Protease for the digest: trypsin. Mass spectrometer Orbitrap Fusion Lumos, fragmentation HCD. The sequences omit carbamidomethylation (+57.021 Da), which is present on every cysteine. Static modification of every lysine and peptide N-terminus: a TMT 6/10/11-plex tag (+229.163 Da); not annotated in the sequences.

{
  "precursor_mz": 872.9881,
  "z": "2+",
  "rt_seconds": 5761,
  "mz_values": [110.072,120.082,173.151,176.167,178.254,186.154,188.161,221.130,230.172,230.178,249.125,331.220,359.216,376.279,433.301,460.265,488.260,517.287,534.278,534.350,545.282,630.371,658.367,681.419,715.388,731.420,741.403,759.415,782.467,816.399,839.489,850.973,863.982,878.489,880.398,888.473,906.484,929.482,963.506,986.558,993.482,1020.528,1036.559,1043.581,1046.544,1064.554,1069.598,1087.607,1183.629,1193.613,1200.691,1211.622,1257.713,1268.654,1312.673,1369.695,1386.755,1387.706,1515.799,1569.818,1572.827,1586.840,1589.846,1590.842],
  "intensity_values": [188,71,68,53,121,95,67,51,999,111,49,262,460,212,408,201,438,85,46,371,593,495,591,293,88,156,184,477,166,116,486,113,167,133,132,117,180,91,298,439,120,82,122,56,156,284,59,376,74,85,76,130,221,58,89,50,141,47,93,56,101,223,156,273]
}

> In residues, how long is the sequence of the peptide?
A total of 12 residues.

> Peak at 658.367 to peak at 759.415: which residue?
With a residue mass of 101.048, threonine (T) matches the gap of 101.048.

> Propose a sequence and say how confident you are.
1. EEGLTFGTFTGK (99%)

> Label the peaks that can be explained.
{"376.279": "y1", "433.301": "y2", "534.350": "y3", "681.419": "y4", "782.467": "y5", "839.489": "y6", "986.558": "y7", "1087.607": "y8", "1200.691": "y9", "1257.713": "y10", "1386.755": "y11", "359.216": "b1", "488.260": "b2", "545.282": "b3", "658.367": "b4", "759.415": "b5", "906.484": "b6", "963.506": "b7", "1064.554": "b8", "1211.622": "b9", "1312.673": "b10", "1369.695": "b11", "1069.598": "y8-H2O", "741.403": "b5-H2O", "888.473": "b6-H2O", "1046.544": "b8-H2O", "1193.613": "b9-H2O", "331.220": "a1", "460.265": "a2", "517.287": "a3", "630.371": "a4", "731.420": "a5", "878.489": "a6", "1036.559": "a8", "1183.629": "a9", "863.982": "p-H2O++", "221.130": "int TF-CO", "249.125": "int TF", "120.082": "Imm-F", "230.172": "cleaved tag"}

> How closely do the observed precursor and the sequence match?
From the calculated m/z, 872.9797, an error of +9.6 ppm follows.

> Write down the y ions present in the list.
y1, y2, y3, y4, y5, y6, y7, y8, y9, y10 and y11.

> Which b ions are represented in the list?
b1, b2, b3, b4, b5, b6, b7, b8, b9, b10 and b11.